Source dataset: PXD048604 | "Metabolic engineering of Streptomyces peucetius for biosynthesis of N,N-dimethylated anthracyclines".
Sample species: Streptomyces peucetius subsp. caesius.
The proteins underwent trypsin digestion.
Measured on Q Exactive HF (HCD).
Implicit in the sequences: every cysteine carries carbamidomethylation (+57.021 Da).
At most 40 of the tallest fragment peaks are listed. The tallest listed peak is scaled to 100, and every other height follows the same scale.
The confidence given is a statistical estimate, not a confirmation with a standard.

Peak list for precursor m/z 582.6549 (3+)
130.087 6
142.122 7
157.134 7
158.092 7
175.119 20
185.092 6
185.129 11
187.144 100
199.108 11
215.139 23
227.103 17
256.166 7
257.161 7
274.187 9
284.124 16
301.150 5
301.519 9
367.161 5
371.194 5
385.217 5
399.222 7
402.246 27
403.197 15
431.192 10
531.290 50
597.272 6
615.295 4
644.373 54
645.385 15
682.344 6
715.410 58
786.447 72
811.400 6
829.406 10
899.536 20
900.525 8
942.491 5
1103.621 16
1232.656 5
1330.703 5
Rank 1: TITTPEGFLAALEQVR
Chance of being right: 99%
Molecular formula: C78H128N20O25; Error: +4.0 ppm; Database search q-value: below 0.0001; Stretches of unproven order: T1-I2, T3-P5, G7-F8
Peak identities:
130.087 6 unassigned
142.122 7 unassigned
157.134 7 int LA-CO
158.092 7 y1-NH3+
175.119 20 y1+
185.092 6 unassigned
185.129 11 int LA
187.144 100 a2+
199.108 11 int TP
215.139 23 b2+
227.103 17 int PE
256.166 7 int LAA
257.161 7 y2-NH3+
274.187 9 y2+
284.124 16 int PEG
301.150 5 unassigned
301.519 9 unassigned
367.161 5 unassigned
371.194 5 int LEQ
385.217 5 y3-NH3+
399.222 7 b4-H2O+
402.246 27 y3+
403.197 15 unassigned
431.192 10 int PEGF
531.290 50 y4+
597.272 6 unassigned
615.295 4 unassigned
644.373 54 y5+
645.385 15 unassigned
682.344 6 b7-H2O+
715.410 58 y6+
786.447 72 y7+
811.400 6 unassigned
829.406 10 b8-H2O+
899.536 20 y8+
900.525 8 unassigned
942.491 5 b9-H2O+
1103.621 16 y10+
1232.656 5 y11+
1330.703 5 unassigned